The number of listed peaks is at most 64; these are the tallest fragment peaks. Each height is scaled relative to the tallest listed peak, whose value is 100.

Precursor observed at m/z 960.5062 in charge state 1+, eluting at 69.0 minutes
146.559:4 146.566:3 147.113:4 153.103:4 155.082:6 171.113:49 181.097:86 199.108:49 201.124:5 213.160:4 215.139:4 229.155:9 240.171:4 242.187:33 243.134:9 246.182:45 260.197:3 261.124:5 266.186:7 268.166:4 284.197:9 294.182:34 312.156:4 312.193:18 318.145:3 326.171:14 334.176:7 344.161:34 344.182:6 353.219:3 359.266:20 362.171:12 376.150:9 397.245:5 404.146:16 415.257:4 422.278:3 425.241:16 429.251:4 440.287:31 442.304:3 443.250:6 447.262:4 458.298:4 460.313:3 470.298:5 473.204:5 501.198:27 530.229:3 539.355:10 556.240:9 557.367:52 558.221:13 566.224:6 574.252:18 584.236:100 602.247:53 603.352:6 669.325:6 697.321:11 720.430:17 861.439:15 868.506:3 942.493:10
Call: [Gln->pyro-Glu]-QEYPTLKV
ID confidence: almost certain
Mods: cyclisation to pyroglutamate on the N-terminus
Monoisotopic mass: 959.4964 Da
Share of listed intensity explained: 54%
Cleavages seen: 5 of 7
Precursor neutral mass: 959.499 Da
Order taken from the database: Q1-E2, K7-V8
Explained peaks: y2 (246.18) | int. PTL-H2O (294.18) | int. PTL (312.19) | int. YPT-H2O (344.16) | y3 (359.27) | int. YPT (362.17) | a3 (376.15) | b3 (404.15) | int. PTLK (440.29) | y4-H2O (442.30) | y4 (460.31) | a4 (473.20) | b4 (501.20) | y5-H2O (539.36) | y5 (557.37) | a5 (574.25) | b5-H2O (584.24) | b5 (602.25) | b6-H2O (697.32) | y6 (720.43) | p-H2O (942.49)

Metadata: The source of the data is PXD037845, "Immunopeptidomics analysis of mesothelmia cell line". The sample was obtained from Homo sapiens. Which protease was used? None; the peptides were measured undigested. Tandem mass spectra were obtained on Orbitrap Fusion.